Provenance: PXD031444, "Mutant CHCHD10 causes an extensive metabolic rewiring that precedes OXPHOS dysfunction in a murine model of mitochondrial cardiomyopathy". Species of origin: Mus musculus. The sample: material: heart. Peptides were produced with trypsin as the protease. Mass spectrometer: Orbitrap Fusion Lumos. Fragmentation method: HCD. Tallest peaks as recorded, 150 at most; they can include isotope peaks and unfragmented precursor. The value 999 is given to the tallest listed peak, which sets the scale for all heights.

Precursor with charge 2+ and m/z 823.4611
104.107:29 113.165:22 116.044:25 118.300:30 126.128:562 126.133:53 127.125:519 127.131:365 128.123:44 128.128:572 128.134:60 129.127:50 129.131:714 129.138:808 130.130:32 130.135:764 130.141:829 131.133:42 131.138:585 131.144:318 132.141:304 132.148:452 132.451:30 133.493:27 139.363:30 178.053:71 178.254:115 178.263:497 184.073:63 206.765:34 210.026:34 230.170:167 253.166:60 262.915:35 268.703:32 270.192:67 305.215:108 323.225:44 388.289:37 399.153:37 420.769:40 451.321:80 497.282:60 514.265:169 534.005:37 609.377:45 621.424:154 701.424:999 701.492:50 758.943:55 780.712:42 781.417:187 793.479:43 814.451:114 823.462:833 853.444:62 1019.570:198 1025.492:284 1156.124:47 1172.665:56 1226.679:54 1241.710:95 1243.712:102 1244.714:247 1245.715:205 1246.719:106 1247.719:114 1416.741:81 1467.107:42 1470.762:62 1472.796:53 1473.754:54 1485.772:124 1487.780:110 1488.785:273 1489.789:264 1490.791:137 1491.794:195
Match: EDLRLPEGDLGK(tmtpro)
Assignment confidence: firm, 99%
Molecular formula: C65[13C]7H121N17[15N]2O24
Theoretical neutral mass: 1644.9007 Da
Precursor error: +4.2 ppm
Species: Mus musculus
Measured neutral mass: 1644.908 Da
Peak assignments:
tag reporter	126.128
tag reporter	126.133
tag reporter	127.125
tag reporter	127.131
tag reporter	128.123
tag reporter	128.128
tag reporter	128.134
tag reporter	129.127
tag reporter	129.131
tag reporter	129.138
tag reporter	130.130
tag reporter	130.135
tag reporter	130.141
tag reporter	131.133
tag reporter	131.138
tag reporter	131.144
tag reporter	132.141
tag reporter	132.148
tag ion	305.215
PEGD internal	399.153
y1	451.321
b4	514.265
y3	621.424
y10^2+	701.424
y11^2+	758.943
y5	793.479
precursor-H2O^2+	814.451
precursor^2+	823.462
b7	853.444
y7	1019.570
b9	1025.492